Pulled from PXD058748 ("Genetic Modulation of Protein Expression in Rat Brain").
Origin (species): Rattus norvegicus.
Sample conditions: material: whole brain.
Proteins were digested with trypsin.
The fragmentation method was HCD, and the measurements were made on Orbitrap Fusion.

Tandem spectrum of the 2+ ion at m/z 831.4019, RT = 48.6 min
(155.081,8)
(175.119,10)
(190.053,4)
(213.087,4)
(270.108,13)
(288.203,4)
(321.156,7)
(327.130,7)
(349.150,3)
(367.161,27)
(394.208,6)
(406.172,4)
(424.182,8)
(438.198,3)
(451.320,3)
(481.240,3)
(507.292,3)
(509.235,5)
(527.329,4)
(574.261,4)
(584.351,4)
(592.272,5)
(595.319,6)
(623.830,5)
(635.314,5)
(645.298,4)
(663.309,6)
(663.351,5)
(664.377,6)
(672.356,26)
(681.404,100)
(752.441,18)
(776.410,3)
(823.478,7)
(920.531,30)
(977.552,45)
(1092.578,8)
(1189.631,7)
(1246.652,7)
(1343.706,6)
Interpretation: (ac)-M(ox)EPGPDGPAAPGPAAIR
Confidence: confident
Could also be: none close
Calculated mass: 1660.7879 Da; Explained intensity: 89%; Bond coverage: 14 of 16
Matched peaks:
- 681.404: y_7+
- 977.552: y_11+
- 920.531: y_10+
- 367.161: int. PGPD
- 672.356: y_15++
- 752.441: y_8+
- 270.108: int. GPD
- 175.119: y_1+
- 155.081: int. PG
- 1092.578: y_12+
- 424.182: int. PGPDG
- 327.130: int. GPDG
- 1189.631: y_13+
- 1246.652: y_14+
- 823.478: y_9+
- 595.319: y_13++
- 664.377: y_7-NH3+
- 1343.706: y_15+
- 394.208: int. PAAPG
- 623.830: y_14++
- 663.351: y_15-H2O++
- 509.235: int. PDGPAA
- 584.351: y_6+
- 190.053: b_1+
- 527.329: y_5+
- 213.087: int. PD
- 288.203: y_2+
- 507.292: int. PGPAAI
- 438.198: int. PDGPA